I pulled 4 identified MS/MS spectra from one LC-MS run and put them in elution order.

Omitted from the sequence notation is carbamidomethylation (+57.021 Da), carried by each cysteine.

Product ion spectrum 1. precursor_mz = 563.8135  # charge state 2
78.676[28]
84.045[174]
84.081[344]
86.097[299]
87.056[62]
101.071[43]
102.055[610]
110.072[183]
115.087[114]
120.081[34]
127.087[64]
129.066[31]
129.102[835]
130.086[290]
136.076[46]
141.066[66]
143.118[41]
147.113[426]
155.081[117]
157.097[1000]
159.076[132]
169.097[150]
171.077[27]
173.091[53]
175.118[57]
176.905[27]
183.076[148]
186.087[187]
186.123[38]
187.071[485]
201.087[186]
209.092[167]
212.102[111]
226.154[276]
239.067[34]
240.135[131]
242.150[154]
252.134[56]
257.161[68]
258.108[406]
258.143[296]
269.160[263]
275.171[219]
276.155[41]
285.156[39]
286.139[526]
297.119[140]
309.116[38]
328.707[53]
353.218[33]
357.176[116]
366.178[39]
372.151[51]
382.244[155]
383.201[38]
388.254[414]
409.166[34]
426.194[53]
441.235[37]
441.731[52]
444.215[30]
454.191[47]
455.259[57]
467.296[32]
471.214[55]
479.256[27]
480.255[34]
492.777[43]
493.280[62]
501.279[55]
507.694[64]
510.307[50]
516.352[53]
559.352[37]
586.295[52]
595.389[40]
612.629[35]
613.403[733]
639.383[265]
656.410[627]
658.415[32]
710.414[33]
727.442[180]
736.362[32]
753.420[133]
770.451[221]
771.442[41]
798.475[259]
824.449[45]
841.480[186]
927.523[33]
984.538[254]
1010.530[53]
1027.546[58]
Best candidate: VGEANPK[+43.0058]LQK - 95%
Mods: carbamylation on K7 | Bonds covered: 9 of 9 | Source protein: Carbonic anhydrase 1 (CA1, P00915)
Peak labels: 84.045 -> imm. E-H2O; 84.081 -> imm. K-NH3; 86.097 -> imm. L/I; 87.056 -> imm. N; 101.071 -> imm. Q; 102.055 -> imm. E; 129.102 -> a2; 130.086 -> y1-NH3; 147.113 -> y1; 157.097 -> b2; 159.076 -> int(GE-CO); 173.091 -> int(EA-CO); 183.076 -> int(EA-H2O); 186.087 -> int(AN); 187.071 -> int(GE); 201.087 -> int(EA); 212.102 -> int(NP); 242.150 -> int(LQ); 257.161 -> y2-H2O; 258.108 -> int(GEA); 258.143 -> a3; 269.160 -> int(PK[+43.0058]); 275.171 -> y2; 286.139 -> b3; 328.707 -> y5 2+; 357.176 -> b4; 372.151 -> int(GEAN); 382.244 -> int(PK[+43.0058]L); 383.201 -> int(NPK[+43.0058]); 388.254 -> y3; 454.191 -> b5-NH3; 471.214 -> b5; 559.352 -> y4; 639.383 -> y5-NH3; 656.410 -> y5; 753.420 -> y6-NH3; 770.451 -> y6; 841.480 -> y7; 1010.530 -> y9-NH3; 1027.546 -> y9

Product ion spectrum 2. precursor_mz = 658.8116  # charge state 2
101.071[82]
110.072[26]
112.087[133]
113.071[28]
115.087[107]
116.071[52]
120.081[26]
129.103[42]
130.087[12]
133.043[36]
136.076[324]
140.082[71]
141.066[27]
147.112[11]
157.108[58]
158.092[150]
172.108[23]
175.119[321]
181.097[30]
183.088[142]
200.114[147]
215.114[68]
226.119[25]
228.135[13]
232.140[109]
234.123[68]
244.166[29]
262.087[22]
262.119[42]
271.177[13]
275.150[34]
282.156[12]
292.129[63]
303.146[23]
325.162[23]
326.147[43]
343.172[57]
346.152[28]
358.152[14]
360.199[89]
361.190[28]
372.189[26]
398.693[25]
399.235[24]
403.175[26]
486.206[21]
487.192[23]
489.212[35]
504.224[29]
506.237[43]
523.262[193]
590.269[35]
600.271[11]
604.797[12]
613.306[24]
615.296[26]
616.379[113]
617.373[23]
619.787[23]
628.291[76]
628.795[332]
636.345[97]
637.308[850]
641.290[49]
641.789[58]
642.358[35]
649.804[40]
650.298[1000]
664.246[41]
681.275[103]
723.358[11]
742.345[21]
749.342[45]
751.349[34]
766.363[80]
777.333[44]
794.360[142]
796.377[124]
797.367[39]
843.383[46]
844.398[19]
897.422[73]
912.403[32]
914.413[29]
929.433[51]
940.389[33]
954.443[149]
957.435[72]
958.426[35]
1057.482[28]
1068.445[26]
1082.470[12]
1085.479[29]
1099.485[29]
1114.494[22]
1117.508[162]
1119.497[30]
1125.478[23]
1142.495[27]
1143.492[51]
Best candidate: [+43.0058]-RYGTCIYQGR - 99%
Mods: carbamylation on the N-terminus | Bonds covered: 9 of 9
Peak labels: 101.071 -> imm. Q; 112.087 -> imm. R-NH3; 133.043 -> imm. C(cam); 136.076 -> imm. Y; 157.108 -> y1-H2O; 158.092 -> y1-NH3; 175.119 -> y1; 200.114 -> b1; 215.114 -> y2-NH3; 232.140 -> y2; 262.087 -> int(TC); 292.129 -> int(YQ); 343.172 -> y3-NH3; 346.152 -> b2-NH3; 360.199 -> y3; 398.693 -> y6 2+; 403.175 -> b3-NH3; 504.224 -> b4-NH3; 506.237 -> y4-NH3; 523.262 -> y4; 636.345 -> y5; 649.804 -> prec-H2O 2+; 650.298 -> prec-NH3 2+; 664.246 -> b5-NH3; 681.275 -> b5; 766.363 -> a6; 777.333 -> b6-NH3; 794.360 -> b6; 796.377 -> y6; 897.422 -> y7; 940.389 -> b7-NH3; 954.443 -> y8; 1057.482 -> a8; 1085.479 -> b8; 1117.508 -> y9; 1125.478 -> b9-NH3; 1142.495 -> b9

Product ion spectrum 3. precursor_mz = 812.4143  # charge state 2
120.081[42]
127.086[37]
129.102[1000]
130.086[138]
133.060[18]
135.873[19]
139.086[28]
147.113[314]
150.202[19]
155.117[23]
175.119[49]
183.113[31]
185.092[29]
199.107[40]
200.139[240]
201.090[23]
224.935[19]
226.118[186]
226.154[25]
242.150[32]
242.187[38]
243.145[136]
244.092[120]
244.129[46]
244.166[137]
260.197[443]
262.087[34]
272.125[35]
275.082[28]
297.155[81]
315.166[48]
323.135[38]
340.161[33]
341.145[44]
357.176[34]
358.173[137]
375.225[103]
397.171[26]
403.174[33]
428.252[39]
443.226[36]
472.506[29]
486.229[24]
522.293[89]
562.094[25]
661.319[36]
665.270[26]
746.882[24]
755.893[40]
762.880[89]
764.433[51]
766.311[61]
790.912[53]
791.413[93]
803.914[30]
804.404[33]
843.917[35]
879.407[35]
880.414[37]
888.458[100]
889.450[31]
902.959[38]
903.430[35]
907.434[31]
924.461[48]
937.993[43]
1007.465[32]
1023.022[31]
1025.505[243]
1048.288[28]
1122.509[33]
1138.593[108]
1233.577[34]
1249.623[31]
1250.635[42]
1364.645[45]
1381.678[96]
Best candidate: [+43.0058]-AKDQLTCNKFDLK - 99%
Mods: carbamylation on the N-terminus | Bonds covered: 10 of 12 | Source protein: Complement C3 (C3, P01024)
Peak labels: 120.081 -> imm. F; 129.102 -> y1-H2O; 130.086 -> y1-NH3; 147.113 -> y1; 226.118 -> b2-NH3; 242.150 -> int(QL); 242.187 -> y2-H2O; 243.145 -> b2; 244.092 -> int(DQ); 244.129 -> int(KD); 260.197 -> y2; 262.087 -> int(TC); 275.082 -> int(CN); 340.161 -> b3-H2O; 341.145 -> b3-NH3; 357.176 -> int(DQL); 358.173 -> b3; 375.225 -> y3; 403.174 -> int(CNK); 486.229 -> b4; 522.293 -> y4; 746.882 -> y12-NH3 2+; 764.433 -> y6; 907.434 -> y7-NH3; 924.461 -> y7; 1025.505 -> y8; 1138.593 -> y9; 1381.678 -> y11

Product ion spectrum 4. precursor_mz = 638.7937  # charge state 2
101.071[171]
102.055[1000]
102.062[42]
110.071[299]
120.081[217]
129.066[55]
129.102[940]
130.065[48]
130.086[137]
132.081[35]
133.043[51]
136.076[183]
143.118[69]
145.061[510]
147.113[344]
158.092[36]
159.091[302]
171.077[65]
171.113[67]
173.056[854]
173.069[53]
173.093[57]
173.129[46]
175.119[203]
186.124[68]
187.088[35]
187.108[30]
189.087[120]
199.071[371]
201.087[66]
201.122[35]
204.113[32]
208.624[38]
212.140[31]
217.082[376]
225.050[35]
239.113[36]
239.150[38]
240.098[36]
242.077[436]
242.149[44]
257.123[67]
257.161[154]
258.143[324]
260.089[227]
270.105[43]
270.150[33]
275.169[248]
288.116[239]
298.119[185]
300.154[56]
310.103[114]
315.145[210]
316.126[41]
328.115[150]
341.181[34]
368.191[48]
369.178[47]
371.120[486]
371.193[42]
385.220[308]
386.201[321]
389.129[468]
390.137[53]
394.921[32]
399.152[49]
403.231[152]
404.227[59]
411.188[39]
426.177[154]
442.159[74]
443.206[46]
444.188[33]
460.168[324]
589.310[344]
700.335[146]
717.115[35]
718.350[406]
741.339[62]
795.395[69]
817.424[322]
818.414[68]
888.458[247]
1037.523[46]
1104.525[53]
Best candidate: [+43.0058]-ESEAVEWQQK - 99%
Mods: carbamylation on the N-terminus | Bonds covered: 9 of 9 | Source protein: Moesin (MSN, P26038)
Peak labels: 101.071 -> imm. Q; 102.055 -> imm. E; 129.102 -> y1-H2O; 130.086 -> y1-NH3; 143.118 -> int(AV-CO); 145.061 -> a1; 147.113 -> y1; 159.091 -> imm. W; 171.113 -> int(AV); 173.056 -> b1; 173.093 -> int(EA-CO); 189.087 -> int(SE-CO); 199.071 -> int(SE-H2O); 201.087 -> int(EA); 217.082 -> int(SE); 242.077 -> b2-H2O; 257.123 -> int(QQ); 257.161 -> y2-H2O; 258.143 -> y2-NH3; 260.089 -> b2; 275.169 -> y2; 300.154 -> int(EAV); 315.145 -> int(WQ); 371.120 -> b3-H2O; 385.220 -> y3-H2O; 386.201 -> y3-NH3; 389.129 -> b3; 403.231 -> y3; 426.177 -> int(EWQ-H2O); 442.159 -> b4-H2O; 443.206 -> int(WQQ); 444.188 -> int(EWQ); 460.168 -> b4; 589.310 -> y4; 700.335 -> y5-H2O; 718.350 -> y5; 817.424 -> y6; 888.458 -> y7; 1104.525 -> y9

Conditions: The biological material was derived from Homo sapiens. Sample conditions: material: lung tissue; clinical group: adjacent non-tumor lung; method: label-free LC-MS/MS, Q Exactive, basic reversed-phase fractionation; fraction: bRPLC fraction 01. Proteins were subjected to digestion with trypsin. The experiment used HCD for fragmentation.